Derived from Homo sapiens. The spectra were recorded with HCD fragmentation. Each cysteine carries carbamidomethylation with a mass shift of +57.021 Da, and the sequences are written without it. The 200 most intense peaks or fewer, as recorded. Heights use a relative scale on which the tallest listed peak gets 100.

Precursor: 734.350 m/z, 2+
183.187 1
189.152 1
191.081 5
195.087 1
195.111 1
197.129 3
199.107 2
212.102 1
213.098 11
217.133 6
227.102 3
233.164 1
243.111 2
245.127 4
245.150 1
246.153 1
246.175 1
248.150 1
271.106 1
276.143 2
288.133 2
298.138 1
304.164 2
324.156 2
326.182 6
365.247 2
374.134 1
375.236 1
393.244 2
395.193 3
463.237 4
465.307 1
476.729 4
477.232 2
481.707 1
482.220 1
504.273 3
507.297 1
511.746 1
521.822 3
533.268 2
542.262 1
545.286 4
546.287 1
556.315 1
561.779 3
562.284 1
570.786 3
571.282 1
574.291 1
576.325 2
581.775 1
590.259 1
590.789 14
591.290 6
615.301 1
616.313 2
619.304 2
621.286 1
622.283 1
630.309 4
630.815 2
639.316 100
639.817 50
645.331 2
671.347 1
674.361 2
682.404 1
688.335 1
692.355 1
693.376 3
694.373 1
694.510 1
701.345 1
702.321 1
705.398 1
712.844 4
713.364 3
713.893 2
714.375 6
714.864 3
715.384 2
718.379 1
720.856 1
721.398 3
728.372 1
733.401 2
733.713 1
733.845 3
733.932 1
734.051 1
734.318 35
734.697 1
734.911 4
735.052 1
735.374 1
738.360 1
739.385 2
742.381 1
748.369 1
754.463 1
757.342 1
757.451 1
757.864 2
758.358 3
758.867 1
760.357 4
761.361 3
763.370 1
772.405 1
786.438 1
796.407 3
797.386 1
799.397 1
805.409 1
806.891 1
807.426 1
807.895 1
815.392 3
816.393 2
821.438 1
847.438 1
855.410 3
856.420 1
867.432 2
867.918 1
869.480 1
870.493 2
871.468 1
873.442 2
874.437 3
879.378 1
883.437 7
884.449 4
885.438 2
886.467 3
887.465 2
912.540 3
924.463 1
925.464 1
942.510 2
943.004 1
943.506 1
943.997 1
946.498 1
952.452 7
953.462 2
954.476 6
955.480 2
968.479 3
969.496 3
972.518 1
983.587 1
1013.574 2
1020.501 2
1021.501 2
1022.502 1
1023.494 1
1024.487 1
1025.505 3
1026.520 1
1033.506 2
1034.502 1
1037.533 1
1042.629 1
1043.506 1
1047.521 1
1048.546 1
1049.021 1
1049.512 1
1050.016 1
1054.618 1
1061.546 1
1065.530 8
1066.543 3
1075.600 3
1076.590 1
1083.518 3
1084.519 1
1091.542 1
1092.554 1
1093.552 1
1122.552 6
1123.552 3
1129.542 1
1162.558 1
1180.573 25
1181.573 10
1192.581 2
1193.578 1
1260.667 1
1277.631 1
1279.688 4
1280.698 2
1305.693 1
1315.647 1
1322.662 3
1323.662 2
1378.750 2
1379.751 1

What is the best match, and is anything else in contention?
(+43.01)-FPPEASGYLHIGH [99%]

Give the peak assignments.
639.316  y12^2
639.817  y12^2 isotope
1180.573  y11
590.789  y11^2
213.098  y2
1181.573  y11 isotope
883.437  y8
591.290  y11^2 isotope
326.182  y3
954.476  y9
191.081  b1
463.237  y4
630.309  y12-H2O^2
1083.518  y10
395.193  internal-PPEA
796.407  y7
227.102  internal-PE
630.815  y12-H2O^2 isotope
324.156  internal-PPE
955.480  y9 isotope
576.325  y5
619.304  b11-H2O^2
288.133  b2
739.385  y6
199.107  internal-PE-CO
298.138  internal-PEA
1084.519  y10 isotope
1277.631  y12
195.111  internal-PP
542.262  y10^2
1162.558  y11-H2O
482.220  internal-PPEAS
195.087  y2-H2O